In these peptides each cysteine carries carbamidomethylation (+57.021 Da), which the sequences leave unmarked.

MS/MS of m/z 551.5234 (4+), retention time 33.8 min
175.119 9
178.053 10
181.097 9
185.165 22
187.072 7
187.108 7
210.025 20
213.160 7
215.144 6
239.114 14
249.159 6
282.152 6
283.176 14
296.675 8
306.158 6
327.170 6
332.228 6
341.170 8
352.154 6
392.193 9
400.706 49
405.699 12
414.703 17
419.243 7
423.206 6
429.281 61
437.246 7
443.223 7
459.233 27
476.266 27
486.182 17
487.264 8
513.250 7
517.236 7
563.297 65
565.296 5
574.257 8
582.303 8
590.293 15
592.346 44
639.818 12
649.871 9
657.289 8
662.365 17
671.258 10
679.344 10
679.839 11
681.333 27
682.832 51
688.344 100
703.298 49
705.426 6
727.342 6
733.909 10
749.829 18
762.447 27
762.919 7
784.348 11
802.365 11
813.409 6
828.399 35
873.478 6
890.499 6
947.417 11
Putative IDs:
#1 THKGEGAFPN[Deamidated]GTDQGIYPGKK, 0.98
Mass error: -2.7 ppm
Bonds covered: 11 of 20
Measured neutral mass: 2202.064 Da
Residues the ladder does not order: T1-H2, K3-A7, G11-D13, G19-K21
Assignments:
688.34 y13^2
429.28 y4
592.35 y5
828.40 b8
459.23 y13^3
762.45 y7
681.33 b7
749.83 b15^2
486.18 int. PN[Deamidated]GTD
414.70 b8^2
239.11 b2
283.18 int. PGK
405.70 b8-18^2
639.82 y12^2
679.84 y13-17^2
679.34 y13-18^2
657.29 b13^2
296.68 y5^2
341.17 b7^2
582.30 y11^2
187.07 int. GE
437.25 y8-17^2
215.14 y4^2
332.23 y3
705.43 y6
873.48 y8-17
890.50 y8

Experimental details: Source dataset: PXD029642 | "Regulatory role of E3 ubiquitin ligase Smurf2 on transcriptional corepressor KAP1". Taxon: Homo sapiens. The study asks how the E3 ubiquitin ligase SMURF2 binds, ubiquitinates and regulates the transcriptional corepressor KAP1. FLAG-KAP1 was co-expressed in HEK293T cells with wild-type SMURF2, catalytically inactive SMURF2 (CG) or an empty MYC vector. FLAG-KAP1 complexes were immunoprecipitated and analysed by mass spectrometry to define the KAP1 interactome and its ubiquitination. HEK293T cells co-transfected (PEI); NP-40 lysis; anti-FLAG (or anti-MYC) immunoprecipitation; urea elution; LC-MS/MS on Q Exactive; Proteome Discoverer searches including GlyGly (ubiquitin remnant) and phospho modifications. Conditions of this sample: strain: HEK293T; material: cells; genotype: FLAG-KAP1 overexpression. The protease here was trypsin. MS instrument: Q Exactive | fragmentation: HCD.